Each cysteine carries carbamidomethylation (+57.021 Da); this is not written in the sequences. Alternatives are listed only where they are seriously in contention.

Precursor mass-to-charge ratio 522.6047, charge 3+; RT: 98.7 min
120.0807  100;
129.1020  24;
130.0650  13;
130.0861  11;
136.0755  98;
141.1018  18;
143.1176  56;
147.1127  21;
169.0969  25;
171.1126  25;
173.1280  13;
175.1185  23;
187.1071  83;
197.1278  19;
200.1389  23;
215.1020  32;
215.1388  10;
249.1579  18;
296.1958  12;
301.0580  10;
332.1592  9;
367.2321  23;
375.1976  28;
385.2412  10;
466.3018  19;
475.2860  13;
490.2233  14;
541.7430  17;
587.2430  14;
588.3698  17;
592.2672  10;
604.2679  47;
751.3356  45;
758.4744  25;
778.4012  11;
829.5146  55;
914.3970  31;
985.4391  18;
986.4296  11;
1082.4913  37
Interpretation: AVITVPAYFNDAER (0.99)
Modified residues: none; Molecular formula: C71H108N18O22; Bond coverage: 10 of 13; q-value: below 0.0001; Protein match: Chaperone protein DnaK (dnaK, A0ABN3ZBE7); Position in protein: 112-125; Organism: Bacillus atrophaeus; Order not fixed by the main ion series: A1-V2, I3-T4, A12-E13
Marked peaks:
120.0807,Imm-F
136.0755,Imm-Y
141.1018,PA-CO internal
143.1176,a2+
169.0969,PA internal
171.1126,b2+
175.1185,y1+
197.1278,VP internal
215.1388,IT internal
332.1592,PAY internal
367.2321,b4-H2O+
375.1976,y3+
385.2412,b4+
466.3018,b5-H2O+
490.2233,y4+
541.7430,y9++
587.2430,y5-NH3+
604.2679,y5+
751.3356,y6+
914.3970,y7+
985.4391,y8+
1082.4913,y9+

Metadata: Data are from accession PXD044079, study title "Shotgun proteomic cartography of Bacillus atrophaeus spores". The specimen is from Bacillus atrophaeus ATCC 9372. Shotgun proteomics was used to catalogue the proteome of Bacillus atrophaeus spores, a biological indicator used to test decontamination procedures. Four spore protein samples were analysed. Sample details: strain: ATCC 9372; material: spores; extract: SDS-PAGE single band, trypsin digest. Digested with trypsin. Acquisition was done on Q Exactive HF.